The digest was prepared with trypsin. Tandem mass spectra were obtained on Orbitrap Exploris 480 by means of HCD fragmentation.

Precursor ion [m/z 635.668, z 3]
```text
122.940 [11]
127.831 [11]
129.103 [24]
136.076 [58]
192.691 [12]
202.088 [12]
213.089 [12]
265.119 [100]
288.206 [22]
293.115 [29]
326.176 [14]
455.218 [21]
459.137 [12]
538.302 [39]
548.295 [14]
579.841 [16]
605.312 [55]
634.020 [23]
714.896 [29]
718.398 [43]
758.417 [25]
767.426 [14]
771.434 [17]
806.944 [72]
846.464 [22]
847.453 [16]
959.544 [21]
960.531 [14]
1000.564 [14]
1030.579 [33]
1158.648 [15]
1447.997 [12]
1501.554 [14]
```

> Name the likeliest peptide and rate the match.
YEPDLEKAIQLGMELR (99%)

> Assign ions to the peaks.
immonium Y at 136.076 | int(PD) at 213.089 | a(2) at 265.119 | y(2) at 288.206 | b(2) at 293.115 | int(PDL) at 326.176 | int(EPDL) at 455.218 | y(14)+++ at 538.302 | y(4) at 548.295 | y(10)++ at 579.841 | y(5) at 605.312 | y(6) at 718.398 | y(13)++ at 758.417 | y(14)++ at 806.944 | y(7) at 846.464 | y(8) at 959.544 | y(9) at 1030.579